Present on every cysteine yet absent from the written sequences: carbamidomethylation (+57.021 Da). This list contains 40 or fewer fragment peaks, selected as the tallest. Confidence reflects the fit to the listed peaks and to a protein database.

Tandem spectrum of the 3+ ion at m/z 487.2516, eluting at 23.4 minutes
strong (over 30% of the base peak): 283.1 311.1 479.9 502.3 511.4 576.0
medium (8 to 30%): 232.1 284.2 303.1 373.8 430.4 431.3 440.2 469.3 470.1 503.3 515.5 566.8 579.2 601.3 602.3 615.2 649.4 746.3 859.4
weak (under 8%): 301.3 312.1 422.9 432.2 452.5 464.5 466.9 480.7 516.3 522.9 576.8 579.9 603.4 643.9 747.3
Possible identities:
1. HHEAEAAIVAQAGR	90%
PTMs: none; Elemental formula: C61H98N22O20; Calculated mass: 1458.7328 Da; Matched intensity: 40%; Cleavages seen: 6 of 13; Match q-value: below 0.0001; Protein match: Protein translocase subunit SecA (secA, U1GM93); Position in protein: 463-476; Protein's organism: Cutibacterium granulosum; Order taken from the database: H1-A7, G13-R14
Annotation: 232.1: y2 | 303.1: y3 | 502.3: y5 | 601.3: y6 | 301.3: y6++ | 746.3: b7 | 373.8: b7++ | 859.4: b8 | 430.4: b8++ | 479.9: b9++ | 515.5: b10++ | 579.2: b11++ | 615.2: b12++ | 503.3: y5 isotope | 602.3: y6 isotope | 747.3: b7 isotope

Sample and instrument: The sample material stems from Cutibacterium granulosum DSM 20700. The digesting enzyme was trypsin. Note that the data were acquired on Orbitrap Fusion Lumos with CID fragmentation. Fragment m/z values are accurate only to about 0.5.